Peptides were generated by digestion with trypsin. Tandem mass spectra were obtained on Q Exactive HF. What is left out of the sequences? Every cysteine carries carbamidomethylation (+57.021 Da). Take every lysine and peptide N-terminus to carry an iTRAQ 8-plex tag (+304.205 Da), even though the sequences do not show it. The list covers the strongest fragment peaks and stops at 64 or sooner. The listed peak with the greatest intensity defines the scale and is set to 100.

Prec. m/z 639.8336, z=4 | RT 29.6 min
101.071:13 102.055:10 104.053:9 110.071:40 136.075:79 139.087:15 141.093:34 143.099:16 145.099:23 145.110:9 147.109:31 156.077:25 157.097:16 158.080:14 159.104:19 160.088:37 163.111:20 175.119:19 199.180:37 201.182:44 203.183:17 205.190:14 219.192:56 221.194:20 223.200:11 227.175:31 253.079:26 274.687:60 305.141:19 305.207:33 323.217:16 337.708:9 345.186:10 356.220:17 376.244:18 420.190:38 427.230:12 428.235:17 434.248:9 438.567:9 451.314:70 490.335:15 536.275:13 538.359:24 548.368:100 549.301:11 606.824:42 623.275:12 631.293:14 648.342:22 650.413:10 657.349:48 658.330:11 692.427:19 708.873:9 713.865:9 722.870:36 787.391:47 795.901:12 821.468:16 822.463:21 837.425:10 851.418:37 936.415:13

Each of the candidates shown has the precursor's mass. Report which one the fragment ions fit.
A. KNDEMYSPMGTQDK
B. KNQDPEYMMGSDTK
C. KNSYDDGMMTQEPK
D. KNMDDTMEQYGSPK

D, sequence KNMDDTMEQYGSPK. Number of matched b and y ions: 1 for A, 1 for B, 3 for C and 9 for D.

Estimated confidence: 0.99
Interpreted peaks:
- Q immonium, 101.07
- E immonium, 102.06
- M immonium, 104.05
- Y immonium, 136.08
- y2^2+, 274.69
- y4-H2O^2+, 337.71
- y1, 451.31
- y2, 548.37
- b5^2+, 606.82
- b6-H2O^2+, 648.34
- b6^2+, 657.35
- y4, 692.43
- b7-H2O^2+, 713.87
- b7^2+, 722.87
- b8^2+, 787.39
- b9^2+, 851.42